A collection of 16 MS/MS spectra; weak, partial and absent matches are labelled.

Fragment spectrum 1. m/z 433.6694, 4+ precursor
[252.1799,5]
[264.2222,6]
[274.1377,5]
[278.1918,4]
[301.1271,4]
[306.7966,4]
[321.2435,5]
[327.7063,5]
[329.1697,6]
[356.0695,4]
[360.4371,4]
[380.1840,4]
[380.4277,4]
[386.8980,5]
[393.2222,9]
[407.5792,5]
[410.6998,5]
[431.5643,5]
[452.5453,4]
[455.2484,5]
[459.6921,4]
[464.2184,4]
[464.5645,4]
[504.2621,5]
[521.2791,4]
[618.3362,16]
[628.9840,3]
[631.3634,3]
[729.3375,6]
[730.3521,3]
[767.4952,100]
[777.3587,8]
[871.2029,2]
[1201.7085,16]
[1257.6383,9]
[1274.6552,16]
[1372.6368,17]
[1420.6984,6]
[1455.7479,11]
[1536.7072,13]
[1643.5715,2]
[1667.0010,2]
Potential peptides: {"YHS[Phospho]RS[Phospho]RS[Phospho]PQAFR": 0.60}
Annotation: 301.1271 = b2, 393.2222 = y3, 504.2621 = y4-NH3, 521.2791 = y4, 618.3362 = y5

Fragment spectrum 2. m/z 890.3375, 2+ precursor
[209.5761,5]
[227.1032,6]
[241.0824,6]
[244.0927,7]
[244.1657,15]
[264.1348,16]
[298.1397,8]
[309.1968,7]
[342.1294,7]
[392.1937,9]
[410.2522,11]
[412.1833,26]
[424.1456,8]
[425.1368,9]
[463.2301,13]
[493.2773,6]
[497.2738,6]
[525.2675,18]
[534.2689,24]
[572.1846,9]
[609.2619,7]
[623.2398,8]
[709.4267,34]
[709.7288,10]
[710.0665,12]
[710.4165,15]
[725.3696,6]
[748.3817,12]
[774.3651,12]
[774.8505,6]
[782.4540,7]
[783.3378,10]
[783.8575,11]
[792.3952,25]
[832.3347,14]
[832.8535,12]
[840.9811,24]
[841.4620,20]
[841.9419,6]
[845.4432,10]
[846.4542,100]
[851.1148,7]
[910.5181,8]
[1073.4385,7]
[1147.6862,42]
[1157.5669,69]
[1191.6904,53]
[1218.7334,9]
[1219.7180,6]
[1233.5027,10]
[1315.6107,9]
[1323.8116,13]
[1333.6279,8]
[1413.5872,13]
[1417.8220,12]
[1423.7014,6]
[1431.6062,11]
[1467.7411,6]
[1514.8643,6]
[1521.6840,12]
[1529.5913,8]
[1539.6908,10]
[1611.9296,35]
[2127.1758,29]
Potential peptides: unassigned

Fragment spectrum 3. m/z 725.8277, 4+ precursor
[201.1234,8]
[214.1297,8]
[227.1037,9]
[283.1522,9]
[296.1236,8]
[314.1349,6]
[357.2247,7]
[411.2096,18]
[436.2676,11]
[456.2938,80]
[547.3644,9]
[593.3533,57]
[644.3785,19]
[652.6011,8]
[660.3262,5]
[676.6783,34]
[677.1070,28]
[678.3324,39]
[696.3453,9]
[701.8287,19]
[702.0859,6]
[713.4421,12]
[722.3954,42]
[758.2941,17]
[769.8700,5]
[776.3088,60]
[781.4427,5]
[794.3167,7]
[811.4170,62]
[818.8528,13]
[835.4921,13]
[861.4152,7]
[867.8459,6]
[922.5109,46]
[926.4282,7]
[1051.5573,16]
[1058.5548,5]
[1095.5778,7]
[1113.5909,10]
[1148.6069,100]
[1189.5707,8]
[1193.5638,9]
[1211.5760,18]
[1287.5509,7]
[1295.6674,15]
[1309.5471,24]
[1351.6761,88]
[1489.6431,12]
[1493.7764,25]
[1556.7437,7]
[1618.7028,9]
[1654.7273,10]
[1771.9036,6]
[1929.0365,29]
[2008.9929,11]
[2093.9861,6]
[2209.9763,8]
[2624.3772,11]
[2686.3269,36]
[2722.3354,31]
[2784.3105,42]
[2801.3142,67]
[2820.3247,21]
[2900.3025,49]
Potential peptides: {"RGS[Phospho]QPST[Phospho]PRLS[Phospho]PTFPESIEHPLAR": 0.75, "RGS[Phospho]QPS[Phospho]TPRLS[Phospho]PTFPESIEHPLAR": 0.15}
Annotation, assuming the first: 201.1234 = internal-SI, 214.1297 = b2, 227.1037 = internal-PE, 283.1522 = b3-H3PO4, 296.1236 = internal-PES-H2O, 314.1349 = internal-PES, 411.2096 = b4-H3PO4, 456.2938 = y4, 593.3533 = y5, 722.3954 = y6, 776.3088 = b7-H3PO4, 794.3167 = b13-H2O(2+), 867.8459 = b14-H2O(2+), 922.5109 = y8, 1051.5573 = y9, 1148.6069 = y10, 1295.6674 = y11, 1309.5471 = b11-H3PO4, 1493.7764 = y13, 1654.7273 = b14-H3PO4, 1929.0365 = y17-H3PO4, 2008.9929 = y17-H2O, 2209.9763 = b19-H3PO4, 2900.3025 = parent

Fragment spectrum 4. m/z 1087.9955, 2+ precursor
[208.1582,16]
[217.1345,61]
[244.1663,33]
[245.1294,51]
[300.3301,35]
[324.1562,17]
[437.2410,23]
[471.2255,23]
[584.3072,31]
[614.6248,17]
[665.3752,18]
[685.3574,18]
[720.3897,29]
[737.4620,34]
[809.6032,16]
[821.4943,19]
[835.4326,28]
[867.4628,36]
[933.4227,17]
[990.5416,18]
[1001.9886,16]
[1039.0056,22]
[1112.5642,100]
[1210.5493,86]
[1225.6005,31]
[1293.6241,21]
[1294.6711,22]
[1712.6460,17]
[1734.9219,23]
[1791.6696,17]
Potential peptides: {"FPPEITVT[Phospho]PPT[Phospho]PTLLS[Phospho]PK": 0.70, "FPPEIT[Phospho]VTPPT[Phospho]PTLLS[Phospho]PK": 0.15}
Annotation, assuming the first: 217.1345 = a2, 244.1663 = y2, 245.1294 = b2, 324.1562 = internal-PPE, 437.2410 = internal-PPEI, 471.2255 = b4, 584.3072 = b5, 685.3574 = b6, 737.4620 = y7-H3PO4, 835.4326 = y7, 867.4628 = b8-H3PO4, 1039.0056 = parent-H3PO4(2+), 1210.5493 = y10

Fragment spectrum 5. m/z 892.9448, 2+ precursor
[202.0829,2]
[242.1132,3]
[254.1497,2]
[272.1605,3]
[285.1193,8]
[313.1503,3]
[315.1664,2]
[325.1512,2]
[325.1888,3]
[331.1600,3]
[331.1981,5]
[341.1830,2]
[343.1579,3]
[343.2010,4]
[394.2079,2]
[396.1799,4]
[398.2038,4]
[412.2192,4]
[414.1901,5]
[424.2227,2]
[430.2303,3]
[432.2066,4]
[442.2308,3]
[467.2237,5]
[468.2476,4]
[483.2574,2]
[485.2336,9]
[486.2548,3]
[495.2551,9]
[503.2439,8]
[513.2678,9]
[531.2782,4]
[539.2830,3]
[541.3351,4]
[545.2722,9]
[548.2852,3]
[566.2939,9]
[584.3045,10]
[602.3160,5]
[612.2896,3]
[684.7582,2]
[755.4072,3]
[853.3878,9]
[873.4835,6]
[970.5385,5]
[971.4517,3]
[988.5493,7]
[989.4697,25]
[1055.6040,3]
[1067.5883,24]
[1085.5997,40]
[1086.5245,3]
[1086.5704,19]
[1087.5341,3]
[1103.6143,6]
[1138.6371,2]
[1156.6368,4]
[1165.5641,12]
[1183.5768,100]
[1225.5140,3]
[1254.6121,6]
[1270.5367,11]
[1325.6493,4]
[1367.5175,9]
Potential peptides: {"VATSTAAPPPPSS[Phospho]PLPSK": 0.75, "VATSTAAPPPPS[Phospho]SPLPSK": 0.15}
Annotation, assuming the first: 254.1497 = b3-H2O, 272.1605 = b3, 331.1600 = internal-STAA, 331.1981 = y3, 341.1830 = b4-H2O, 442.2308 = b5-H2O, 513.2678 = b6-H2O, 531.2782 = b6, 541.3351 = y5, 584.3045 = b7-H2O, 602.3160 = b7, 971.4517 = y9-H2O, 988.5493 = y10-H3PO4, 989.4697 = y9, 1085.5997 = y11-H3PO4, 1086.5245 = y10, 1087.5341 = y10 M+1, 1156.6368 = y12-H3PO4, 1165.5641 = y11-H2O, 1183.5768 = y11, 1254.6121 = y12, 1325.6493 = y13

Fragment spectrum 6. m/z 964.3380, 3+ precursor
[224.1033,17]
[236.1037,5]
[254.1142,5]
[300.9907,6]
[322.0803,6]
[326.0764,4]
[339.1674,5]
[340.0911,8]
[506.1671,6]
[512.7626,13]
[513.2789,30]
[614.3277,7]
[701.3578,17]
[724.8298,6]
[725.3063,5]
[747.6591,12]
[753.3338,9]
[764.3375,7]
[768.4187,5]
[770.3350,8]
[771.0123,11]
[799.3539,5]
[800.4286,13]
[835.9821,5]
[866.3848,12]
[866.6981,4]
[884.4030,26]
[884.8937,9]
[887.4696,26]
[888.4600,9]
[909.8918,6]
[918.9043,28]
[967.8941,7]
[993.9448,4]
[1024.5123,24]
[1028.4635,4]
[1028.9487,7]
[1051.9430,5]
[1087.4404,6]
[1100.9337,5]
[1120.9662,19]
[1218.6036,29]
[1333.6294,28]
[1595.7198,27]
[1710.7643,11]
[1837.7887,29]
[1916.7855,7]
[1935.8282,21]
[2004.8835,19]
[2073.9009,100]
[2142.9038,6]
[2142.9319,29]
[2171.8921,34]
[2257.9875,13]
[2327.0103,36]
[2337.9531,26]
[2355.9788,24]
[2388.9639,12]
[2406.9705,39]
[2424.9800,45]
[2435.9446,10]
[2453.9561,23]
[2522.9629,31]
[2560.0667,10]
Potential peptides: {"ATS[Phospho]PS[Phospho]SS[Phospho]VS[Phospho]GDFDDGHHSVSTPGPSR": 0.75, "AT[Phospho]SPS[Phospho]SS[Phospho]VS[Phospho]GDFDDGHHSVSTPGPSR": 0.10, "AT[Phospho]S[Phospho]PSSS[Phospho]VS[Phospho]GDFDDGHHSVSTPGPSR": 0.05, "AT[Phospho]SPSS[Phospho]S[Phospho]VS[Phospho]GDFDDGHHSVSTPGPSR": 0.05}
Annotation, assuming the first: 322.0803 = b3-H2O, 339.1674 = b4-H3PO4, 340.0911 = b3, 506.1671 = b5-H3PO4, 512.7626 = y10(2+), 513.2789 = y5, 614.3277 = y6, 701.3578 = y7, 724.8298 = y14(2+), 800.4286 = y8, 884.4030 = y17(2+), 887.4696 = y9, 918.9043 = y18-H3PO4(2+), 967.8941 = y18(2+), 1024.5123 = y10, 1051.9430 = y20-H3PO4(2+), 1100.9337 = y20(2+), 1218.6036 = y12, 1333.6294 = y13, 1595.7198 = y15, 1710.7643 = y16, 1916.7855 = y18-H2O, 2453.9561 = y23-H3PO4

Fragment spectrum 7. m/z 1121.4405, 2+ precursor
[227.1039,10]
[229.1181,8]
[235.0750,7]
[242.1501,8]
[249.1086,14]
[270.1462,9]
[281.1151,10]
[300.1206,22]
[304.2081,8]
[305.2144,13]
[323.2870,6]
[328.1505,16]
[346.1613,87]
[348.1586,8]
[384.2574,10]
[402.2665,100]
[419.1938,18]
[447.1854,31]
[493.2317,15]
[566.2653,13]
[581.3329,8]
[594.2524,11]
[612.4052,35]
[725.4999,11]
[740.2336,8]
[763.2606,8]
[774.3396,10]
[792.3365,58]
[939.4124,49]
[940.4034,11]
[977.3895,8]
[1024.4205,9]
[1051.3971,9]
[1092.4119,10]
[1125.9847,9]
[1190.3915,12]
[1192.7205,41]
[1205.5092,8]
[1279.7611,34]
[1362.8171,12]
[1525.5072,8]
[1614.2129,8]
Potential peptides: {"TSFDQDS[Phospho]DVDIFPSDFPTE": 0.55, "TS[Phospho]FDQDSDVDIFPSDFPTE": 0.20, "T[Phospho]SFDQDSDVDIFPSDFPTE": 0.10}
Annotation, assuming the first: 249.1086 = y2, 300.1206 = internal-PSD, 328.1505 = y3-H2O, 346.1613 = y3, 447.1854 = internal-FPSD, 493.2317 = y4, 774.3396 = y7-H2O, 792.3365 = y7, 939.4124 = y8, 977.3895 = b9-H3PO4, 1092.4119 = b10-H3PO4, 1190.3915 = b10, 1205.5092 = b11-H3PO4

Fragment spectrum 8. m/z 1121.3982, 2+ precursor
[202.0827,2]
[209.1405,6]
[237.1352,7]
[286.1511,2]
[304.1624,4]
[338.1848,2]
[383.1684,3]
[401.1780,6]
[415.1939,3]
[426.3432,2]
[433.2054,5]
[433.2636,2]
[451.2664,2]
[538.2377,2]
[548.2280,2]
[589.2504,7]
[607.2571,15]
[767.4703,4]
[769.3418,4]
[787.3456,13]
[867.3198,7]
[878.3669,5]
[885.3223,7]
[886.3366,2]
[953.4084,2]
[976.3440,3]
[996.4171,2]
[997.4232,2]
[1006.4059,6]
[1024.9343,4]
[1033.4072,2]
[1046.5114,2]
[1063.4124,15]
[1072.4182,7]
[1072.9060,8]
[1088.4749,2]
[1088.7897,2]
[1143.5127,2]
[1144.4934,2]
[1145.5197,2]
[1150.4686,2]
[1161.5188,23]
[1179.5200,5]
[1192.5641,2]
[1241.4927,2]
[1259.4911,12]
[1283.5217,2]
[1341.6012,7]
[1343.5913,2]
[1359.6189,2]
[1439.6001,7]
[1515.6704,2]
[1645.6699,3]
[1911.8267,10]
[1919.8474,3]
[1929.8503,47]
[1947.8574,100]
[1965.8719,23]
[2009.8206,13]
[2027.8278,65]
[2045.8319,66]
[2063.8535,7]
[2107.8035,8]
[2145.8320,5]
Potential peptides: {"ERDHS[Phospho]PT[Phospho]PSVFNS[Phospho]DEER": 0.98}
Annotation: 286.1511 = b2, 304.1624 = y2, 383.1684 = b3-H2O, 401.1780 = b3, 415.1939 = y3-H2O, 433.2054 = y3, 538.2377 = b4, 548.2280 = y4, 607.2571 = b5-H3PO4, 878.3669 = y7-H3PO4, 885.3223 = b7-H3PO4, 976.3440 = y7, 1072.4182 = parent-H3PO4(2+), 1161.5188 = y10-H3PO4, 1241.4927 = y10-H2O, 1259.4911 = y10, 1439.6001 = y12-H3PO4

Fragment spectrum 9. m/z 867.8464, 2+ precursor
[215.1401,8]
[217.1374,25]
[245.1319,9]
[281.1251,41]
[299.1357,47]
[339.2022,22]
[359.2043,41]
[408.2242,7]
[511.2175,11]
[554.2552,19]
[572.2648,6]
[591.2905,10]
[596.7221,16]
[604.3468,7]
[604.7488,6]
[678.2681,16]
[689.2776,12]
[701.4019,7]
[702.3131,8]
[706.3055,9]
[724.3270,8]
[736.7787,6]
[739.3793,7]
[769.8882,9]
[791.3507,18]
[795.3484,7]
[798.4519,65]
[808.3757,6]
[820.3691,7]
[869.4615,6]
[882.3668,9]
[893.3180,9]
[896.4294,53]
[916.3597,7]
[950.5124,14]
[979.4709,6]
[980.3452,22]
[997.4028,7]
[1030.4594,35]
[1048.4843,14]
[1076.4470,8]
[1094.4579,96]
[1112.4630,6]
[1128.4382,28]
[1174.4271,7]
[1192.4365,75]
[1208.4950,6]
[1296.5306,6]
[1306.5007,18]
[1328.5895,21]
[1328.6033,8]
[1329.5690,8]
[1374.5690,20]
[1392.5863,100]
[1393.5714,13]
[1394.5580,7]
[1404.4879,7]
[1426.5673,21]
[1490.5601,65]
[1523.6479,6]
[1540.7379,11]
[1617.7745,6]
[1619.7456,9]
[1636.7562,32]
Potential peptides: {"LMPSNPDSGM[Oxidation]YS[Phospho]PSR": 0.98}
Annotation: 217.1374 = a2, 245.1319 = b2, 281.1251 = internal-PSN-H2O, 299.1357 = internal-PSN, 359.2043 = y3, 511.2175 = internal-PSNPD, 591.2905 = y5-H3PO4, 596.7221 = y10(2+), 604.7488 = y11-H3PO4(2+), 689.2776 = y5, 736.7787 = y13-H2O(2+), 795.3484 = y7-H3PO4, 882.3668 = b9-NH3, 893.3180 = y7, 916.3597 = y8-CH4SO, 980.3452 = y8, 997.4028 = y9-H3PO4, 1094.4579 = y10-H3PO4, 1128.4382 = y10-CH4SO, 1174.4271 = y10-H2O, 1192.4365 = y10, 1208.4950 = y11-H3PO4, 1392.5863 = y13-H3PO4, 1426.5673 = y13-CH4SO, 1490.5601 = y13, 1523.6479 = y14-H3PO4

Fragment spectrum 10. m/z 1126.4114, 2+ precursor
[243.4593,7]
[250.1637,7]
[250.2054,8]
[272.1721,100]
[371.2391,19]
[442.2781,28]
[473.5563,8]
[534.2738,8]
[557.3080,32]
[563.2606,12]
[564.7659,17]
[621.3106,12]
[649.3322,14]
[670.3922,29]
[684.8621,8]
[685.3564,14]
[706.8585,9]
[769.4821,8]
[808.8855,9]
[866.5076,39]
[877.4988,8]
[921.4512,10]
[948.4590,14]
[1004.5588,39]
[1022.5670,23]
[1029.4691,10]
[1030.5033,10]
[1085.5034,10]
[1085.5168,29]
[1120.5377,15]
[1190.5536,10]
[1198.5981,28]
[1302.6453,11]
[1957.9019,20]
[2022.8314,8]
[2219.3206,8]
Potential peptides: {"AGM[Oxidation]S[Phospho]S[Phospho]NQS[Phospho]ISS[Phospho]PVLDAVPR": 0.80, "AGM[Oxidation]S[Phospho]S[Phospho]NQS[Phospho]IS[Phospho]SPVLDAVPR": 0.10}
Annotation, assuming the first: 272.1721 = y2, 371.2391 = y3, 442.2781 = y4, 557.3080 = y5, 670.3922 = y6, 866.5076 = y8, 1022.5670 = y10-H3PO4, 1120.5377 = y10, 1302.6453 = y12-H3PO4

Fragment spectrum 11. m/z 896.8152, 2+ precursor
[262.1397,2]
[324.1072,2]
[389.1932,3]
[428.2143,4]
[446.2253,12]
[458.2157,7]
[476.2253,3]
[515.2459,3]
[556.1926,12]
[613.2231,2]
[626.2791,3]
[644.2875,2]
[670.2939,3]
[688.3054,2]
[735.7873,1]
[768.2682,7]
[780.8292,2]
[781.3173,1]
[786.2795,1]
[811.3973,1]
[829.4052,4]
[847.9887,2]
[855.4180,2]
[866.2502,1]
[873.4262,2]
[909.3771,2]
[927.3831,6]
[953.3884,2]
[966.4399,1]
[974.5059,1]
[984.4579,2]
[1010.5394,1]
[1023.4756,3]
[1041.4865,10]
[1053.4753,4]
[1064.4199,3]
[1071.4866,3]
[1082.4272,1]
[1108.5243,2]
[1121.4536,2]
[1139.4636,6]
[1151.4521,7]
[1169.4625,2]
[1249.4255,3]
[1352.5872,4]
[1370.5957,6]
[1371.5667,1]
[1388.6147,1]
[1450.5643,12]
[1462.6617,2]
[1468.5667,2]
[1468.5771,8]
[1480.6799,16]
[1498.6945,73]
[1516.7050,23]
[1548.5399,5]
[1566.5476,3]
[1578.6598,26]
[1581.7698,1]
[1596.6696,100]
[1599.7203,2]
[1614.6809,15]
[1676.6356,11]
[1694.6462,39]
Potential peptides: {"RS[Phospho]YS[Phospho]PDGKES[Phospho]PSDK": 0.90, "RS[Phospho]YS[Phospho]PDGKESPS[Phospho]DK": 0.05}
Annotation, assuming the first: 262.1397 = y2, 324.1072 = b2, 389.1932 = b3-H3PO4, 428.2143 = y4-H2O, 446.2253 = y4, 515.2459 = y5-H3PO4, 556.1926 = b4-H3PO4, 613.2231 = y5, 644.2875 = y6-H3PO4, 768.2682 = b6-H3PO4, 829.4052 = y8-H3PO4, 866.2502 = b6, 909.3771 = y8-H2O, 927.3831 = y8, 953.3884 = b8-H3PO4, 1041.4865 = y10-H3PO4, 1082.4272 = b9-H3PO4, 1121.4536 = y10-H2O, 1139.4636 = y10, 1249.4255 = b10-H3PO4, 1548.5399 = b13-H3PO4

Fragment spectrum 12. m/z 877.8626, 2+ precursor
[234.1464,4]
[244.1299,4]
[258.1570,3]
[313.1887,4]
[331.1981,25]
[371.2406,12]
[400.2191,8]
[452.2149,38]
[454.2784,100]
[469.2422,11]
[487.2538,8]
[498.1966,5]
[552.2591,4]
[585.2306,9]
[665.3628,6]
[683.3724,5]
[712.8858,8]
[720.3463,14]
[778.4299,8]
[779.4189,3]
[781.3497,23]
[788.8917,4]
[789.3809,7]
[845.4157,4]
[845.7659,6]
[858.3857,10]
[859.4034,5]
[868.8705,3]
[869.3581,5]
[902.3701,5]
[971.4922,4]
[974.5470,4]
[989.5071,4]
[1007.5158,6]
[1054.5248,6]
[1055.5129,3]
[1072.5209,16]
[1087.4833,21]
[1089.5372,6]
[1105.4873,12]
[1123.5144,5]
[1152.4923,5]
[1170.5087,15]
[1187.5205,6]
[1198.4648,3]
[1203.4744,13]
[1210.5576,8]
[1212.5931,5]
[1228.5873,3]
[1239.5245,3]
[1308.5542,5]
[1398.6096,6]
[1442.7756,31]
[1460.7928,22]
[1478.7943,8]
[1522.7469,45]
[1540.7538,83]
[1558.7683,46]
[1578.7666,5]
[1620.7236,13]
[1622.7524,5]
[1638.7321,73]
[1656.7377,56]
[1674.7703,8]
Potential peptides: {"RTLT[Phospho]PASS[Phospho]PVSS[Phospho]PSK": 0.55, "RTLT[Phospho]PAS[Phospho]SPVSS[Phospho]PSK": 0.40}
Annotation, assuming the first: 234.1464 = y2, 258.1570 = b2, 313.1887 = y3-H2O, 331.1981 = y3, 371.2406 = b3, 400.2191 = y4-H3PO4, 454.2784 = b4-H3PO4, 487.2538 = y5-H3PO4, 498.1966 = y4, 552.2591 = b4, 585.2306 = y5, 683.3724 = y7-H3PO4, 720.3463 = b6, 781.3497 = y7, 789.3809 = b7-H2O, 868.8705 = parent-H2O(2+), 869.3581 = parent-NH3(2+), 1072.5209 = b10-H3PO4, 1105.4873 = y11-H3PO4, 1152.4923 = b10-H2O, 1170.5087 = b10, 1203.4744 = y11, 1239.5245 = b11-H2O

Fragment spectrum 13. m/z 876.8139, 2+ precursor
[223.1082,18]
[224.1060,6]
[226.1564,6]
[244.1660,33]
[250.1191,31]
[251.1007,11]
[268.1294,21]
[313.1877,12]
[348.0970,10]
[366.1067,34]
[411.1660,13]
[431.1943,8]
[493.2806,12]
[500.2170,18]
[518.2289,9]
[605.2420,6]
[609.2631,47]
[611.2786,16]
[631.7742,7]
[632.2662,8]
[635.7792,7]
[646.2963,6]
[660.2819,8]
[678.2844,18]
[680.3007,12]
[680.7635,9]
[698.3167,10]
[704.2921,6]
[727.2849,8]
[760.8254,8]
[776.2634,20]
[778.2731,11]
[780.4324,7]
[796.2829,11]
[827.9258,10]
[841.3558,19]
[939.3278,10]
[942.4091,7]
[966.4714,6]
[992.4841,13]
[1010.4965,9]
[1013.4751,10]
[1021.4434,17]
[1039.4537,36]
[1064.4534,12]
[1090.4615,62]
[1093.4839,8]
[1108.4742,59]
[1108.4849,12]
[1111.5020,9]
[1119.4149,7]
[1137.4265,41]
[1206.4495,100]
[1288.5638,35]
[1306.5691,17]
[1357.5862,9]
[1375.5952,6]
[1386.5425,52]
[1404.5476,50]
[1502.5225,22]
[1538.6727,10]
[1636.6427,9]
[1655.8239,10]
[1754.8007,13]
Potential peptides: {"YSPTS[Phospho]PTYS[Phospho]PTS[Phospho]PK": 0.90}
Annotation: 223.1082 = a2, 226.1564 = y2-H2O, 244.1660 = y2, 251.1007 = b2, 313.1877 = y3-H3PO4, 348.0970 = internal-PTS[Phospho]-H2O, 366.1067 = internal-PTS[Phospho], 411.1660 = y3, 431.1943 = b4-H2O, 518.2289 = b5-H3PO4, 609.2631 = y5, 678.2844 = y6-H3PO4, 776.2634 = y6, 796.2829 = b7-H2O, 841.3558 = y7-H3PO4, 939.3278 = y7, 942.4091 = y8-H3PO4, 1039.4537 = y9-H3PO4, 1119.4149 = y9-H2O, 1137.4265 = y9, 1206.4495 = y10-H3PO4, 1404.5476 = y12-H3PO4, 1502.5225 = y12

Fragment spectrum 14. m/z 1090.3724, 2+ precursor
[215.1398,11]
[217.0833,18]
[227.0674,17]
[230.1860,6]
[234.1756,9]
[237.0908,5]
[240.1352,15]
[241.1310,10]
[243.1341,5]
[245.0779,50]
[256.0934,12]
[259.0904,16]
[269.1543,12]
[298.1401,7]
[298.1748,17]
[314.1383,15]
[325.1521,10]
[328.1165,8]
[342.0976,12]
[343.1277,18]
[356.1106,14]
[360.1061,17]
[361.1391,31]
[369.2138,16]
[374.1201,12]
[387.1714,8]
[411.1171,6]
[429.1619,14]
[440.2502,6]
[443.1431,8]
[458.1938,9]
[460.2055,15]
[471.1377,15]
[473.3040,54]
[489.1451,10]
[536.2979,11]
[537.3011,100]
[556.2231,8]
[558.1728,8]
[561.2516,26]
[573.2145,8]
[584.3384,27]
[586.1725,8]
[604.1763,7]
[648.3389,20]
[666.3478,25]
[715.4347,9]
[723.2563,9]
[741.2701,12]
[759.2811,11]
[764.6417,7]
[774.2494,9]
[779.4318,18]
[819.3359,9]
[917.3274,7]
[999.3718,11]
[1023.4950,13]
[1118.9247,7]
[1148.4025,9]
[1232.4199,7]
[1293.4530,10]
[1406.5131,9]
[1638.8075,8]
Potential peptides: {"SGPTDDGEEEMEEDT[Phospho]VTN[Deamidated]GS": 0.75}
Annotation: 325.1521 = b4-H2O, 361.1391 = y4-H2O, 458.1938 = b5, 460.2055 = y5-H2O, 561.2516 = y6-H3PO4, 573.2145 = b6, 741.2701 = b8-H2O, 759.2811 = b8, 774.2494 = y7, 999.3718 = b10-H2O, 1148.4025 = b11, 1406.5131 = b13

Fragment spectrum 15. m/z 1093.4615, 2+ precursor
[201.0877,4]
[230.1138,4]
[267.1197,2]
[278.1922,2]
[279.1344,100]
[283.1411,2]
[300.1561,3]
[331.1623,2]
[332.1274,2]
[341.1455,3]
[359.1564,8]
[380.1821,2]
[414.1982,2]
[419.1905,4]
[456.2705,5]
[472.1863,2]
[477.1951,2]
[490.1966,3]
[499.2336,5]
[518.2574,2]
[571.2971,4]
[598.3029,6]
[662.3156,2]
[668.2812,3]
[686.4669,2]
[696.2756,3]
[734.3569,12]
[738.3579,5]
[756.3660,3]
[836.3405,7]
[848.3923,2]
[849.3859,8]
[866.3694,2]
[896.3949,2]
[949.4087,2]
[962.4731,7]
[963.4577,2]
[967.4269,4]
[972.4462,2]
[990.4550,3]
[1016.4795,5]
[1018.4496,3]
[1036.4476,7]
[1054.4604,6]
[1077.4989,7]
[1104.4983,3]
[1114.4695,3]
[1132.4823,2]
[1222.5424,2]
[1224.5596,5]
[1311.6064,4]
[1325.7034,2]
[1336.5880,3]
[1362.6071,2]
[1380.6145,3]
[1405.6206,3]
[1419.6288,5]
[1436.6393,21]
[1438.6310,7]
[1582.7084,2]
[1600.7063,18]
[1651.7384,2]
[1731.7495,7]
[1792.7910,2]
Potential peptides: {"LADFGSASM[Oxidation]ASPANS[Phospho]FVGTPY": 0.80, "LADFGSASM[Oxidation]ASPANSFVGT[Phospho]PY": 0.15}
Annotation, assuming the first: 279.1344 = y2, 283.1411 = internal-PAN, 300.1561 = b3, 380.1821 = y3, 419.1905 = y4-H2O, 518.2574 = y5-H2O, 662.3156 = b7, 696.2756 = internal-PANS[Phospho]FV, 949.4087 = b10-H2O, 967.4269 = b10, 990.4550 = b11-CH4SO, 1036.4476 = b11-H2O, 1054.4604 = b11, 1114.4695 = y10-H2O, 1132.4823 = y10, 1222.5424 = b13, 1336.5880 = b14, 1405.6206 = b15-H3PO4, 1651.7384 = b17-H3PO4

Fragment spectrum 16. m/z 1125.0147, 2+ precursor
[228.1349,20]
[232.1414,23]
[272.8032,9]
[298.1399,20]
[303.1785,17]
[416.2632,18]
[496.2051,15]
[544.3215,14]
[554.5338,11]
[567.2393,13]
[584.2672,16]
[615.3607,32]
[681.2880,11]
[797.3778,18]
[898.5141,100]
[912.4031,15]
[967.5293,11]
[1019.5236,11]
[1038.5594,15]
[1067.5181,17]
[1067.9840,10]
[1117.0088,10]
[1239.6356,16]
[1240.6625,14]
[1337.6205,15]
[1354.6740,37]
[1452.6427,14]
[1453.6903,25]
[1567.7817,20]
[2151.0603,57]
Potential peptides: {"PAETNANVDNSAS[Phospho]PSVAQLAGR": 0.98}
Annotation: 232.1414 = y2, 298.1399 = b3, 303.1785 = y3, 416.2632 = y4, 496.2051 = b5-NH3, 544.3215 = y5, 567.2393 = b6-NH3, 584.2672 = b6, 615.3607 = y6, 681.2880 = b7-NH3, 797.3778 = b8, 898.5141 = y9, 912.4031 = b9, 967.5293 = y10-H3PO4, 1038.5594 = y11-H3PO4, 1067.9840 = y21-NH3(2+), 1239.6356 = y13-H3PO4, 1337.6205 = y13, 1354.6740 = y14-H3PO4, 1452.6427 = y14, 1567.7817 = y16-H3PO4

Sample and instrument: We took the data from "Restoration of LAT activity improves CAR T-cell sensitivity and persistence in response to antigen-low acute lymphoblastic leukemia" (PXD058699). The sample was taken from Homo sapiens. The protease used was trypsin. The data come from Q Exactive HF-X. Fragment m/z values are singly charged equivalents where a charge could be assigned, and as recorded otherwise.